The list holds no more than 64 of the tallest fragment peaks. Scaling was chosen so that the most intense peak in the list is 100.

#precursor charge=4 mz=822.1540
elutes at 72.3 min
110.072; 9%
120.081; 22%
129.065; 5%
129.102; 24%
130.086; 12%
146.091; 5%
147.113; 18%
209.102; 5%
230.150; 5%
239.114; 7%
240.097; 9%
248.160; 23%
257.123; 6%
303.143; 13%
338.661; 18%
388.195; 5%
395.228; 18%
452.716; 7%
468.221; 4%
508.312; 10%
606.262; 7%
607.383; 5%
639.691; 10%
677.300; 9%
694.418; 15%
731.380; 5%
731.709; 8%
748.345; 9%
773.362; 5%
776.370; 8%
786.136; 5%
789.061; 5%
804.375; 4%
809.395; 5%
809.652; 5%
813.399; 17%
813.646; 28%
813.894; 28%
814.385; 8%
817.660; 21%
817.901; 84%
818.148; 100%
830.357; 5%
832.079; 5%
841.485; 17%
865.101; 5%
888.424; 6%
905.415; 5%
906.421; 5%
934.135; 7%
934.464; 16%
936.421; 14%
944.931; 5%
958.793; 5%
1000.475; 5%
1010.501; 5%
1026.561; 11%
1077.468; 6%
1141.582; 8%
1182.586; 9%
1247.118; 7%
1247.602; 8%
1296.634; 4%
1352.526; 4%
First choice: QQTQHAVEGDC[Carbamidomethyl]DIH[Carbamidomethyl]VLKQDGQFSVLFTK, about even
Assignments:
110.072; 9% <H immonium>
120.081; 22% <F immonium>
129.065; 5% <unassigned>
129.102; 24% <y1-H2O>
130.086; 12% <y1-NH3>
146.091; 5% <unassigned>
147.113; 18% <y1>
209.102; 5% <HA internal>
230.150; 5% <y2-H2O>
239.114; 7% <b2-H2O>
240.097; 9% <b2-NH3>
248.160; 23% <y2>
257.123; 6% <b2>
303.143; 13% <b5-H2O(2+)>
338.661; 18% <b6-H2O(2+)>
388.195; 5% <b7-H2O(2+)>
395.228; 18% <y3>
452.716; 7% <b8-H2O(2+)>
468.221; 4% <b4-H2O>
508.312; 10% <y4>
606.262; 7% <b5-NH3>
607.383; 5% <y5>
639.691; 10% <y16(3+)>
677.300; 9% <b6-NH3>
694.418; 15% <y6>
731.380; 5% <y18(3+)>
731.709; 8% <y18(3+) iso1>
748.345; 9% <unassigned>
773.362; 5% <unassigned>
776.370; 8% <b7-NH3>
786.136; 5% <unassigned>
789.061; 5% <unassigned>
804.375; 4% <unassigned>
809.395; 5% <unassigned>
809.652; 5% <unassigned>
813.399; 17% <unassigned>
813.646; 28% <unassigned>
813.894; 28% <unassigned>
814.385; 8% <unassigned>
817.660; 21% <prec-H2O(4+)>
817.901; 84% <prec-NH3(4+)>
818.148; 100% <prec-NH3(4+) iso1>
830.357; 5% <b14-NH3(2+)>
832.079; 5% <unassigned>
841.485; 17% <y7>
865.101; 5% <unassigned>
888.424; 6% <unassigned>
905.415; 5% <b8-NH3>
906.421; 5% <b8-NH3 iso1>
934.135; 7% <y24(3+)>
934.464; 16% <y24(3+) iso1>
936.421; 14% <b16-NH3(2+)>
944.931; 5% <b16(2+)>
958.793; 5% <unassigned>
1000.475; 5% <b17-NH3(2+)>
1010.501; 5% <y26(3+)>
1026.561; 11% <y9>
1077.468; 6% <b10-NH3>
1141.582; 8% <y10>
1182.586; 9% <y20(2+)>
1247.118; 7% <y21(2+)>
1247.602; 8% <unassigned>
1296.634; 4% <y22(2+)>
1352.526; 4% <b12-NH3>

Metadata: The specimen is from Homo sapiens. The study asks which proteins glioblastoma cells secrete under hypoxia in a PERK-dependent way. Conditioned serum-free media from LN308 cells were collected after 72 h under hypoxia or normoxia, with or without the PERK inhibitor GSK2606414, and analysed by label-free shotgun proteomics. Conditions of this sample: strain: LN308 glioblastoma cell line; material: conditioned medium (secretome); medium: serum-free DMEM; extract: ethanol-precipitated proteins, tryptic digest. Protease: trypsin. Instrument = Q Exactive; fragmentation = HCD.